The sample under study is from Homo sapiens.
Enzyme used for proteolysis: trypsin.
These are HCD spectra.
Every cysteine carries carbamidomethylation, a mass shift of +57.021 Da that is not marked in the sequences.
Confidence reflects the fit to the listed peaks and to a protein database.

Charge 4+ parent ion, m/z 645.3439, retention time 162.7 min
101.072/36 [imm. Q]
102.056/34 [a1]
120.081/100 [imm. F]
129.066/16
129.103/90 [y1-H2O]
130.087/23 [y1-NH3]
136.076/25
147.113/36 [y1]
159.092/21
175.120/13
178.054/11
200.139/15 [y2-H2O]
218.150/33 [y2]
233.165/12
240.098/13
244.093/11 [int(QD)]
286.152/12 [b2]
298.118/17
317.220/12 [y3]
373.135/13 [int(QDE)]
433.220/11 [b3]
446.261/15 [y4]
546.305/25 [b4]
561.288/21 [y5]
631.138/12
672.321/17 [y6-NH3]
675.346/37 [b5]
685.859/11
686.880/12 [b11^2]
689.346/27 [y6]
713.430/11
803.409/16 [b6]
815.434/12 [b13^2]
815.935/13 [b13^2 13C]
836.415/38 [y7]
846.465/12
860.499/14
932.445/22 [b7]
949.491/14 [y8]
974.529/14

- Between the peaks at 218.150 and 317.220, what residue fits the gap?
  It works out to 99.070, which fits valine (V) (residue mass 99.068).

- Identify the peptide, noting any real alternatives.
  ERFIEQEKAKLEQLFQDEVAK - confident, 99%

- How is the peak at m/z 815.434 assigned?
  That's b13^2 at m/z 815.434, in other words the first 13 residues (ERFIEQEKAKLEQ), charge 2+.

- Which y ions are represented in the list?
  y1, y2, y3, y4, y5, y6, y7 and y8.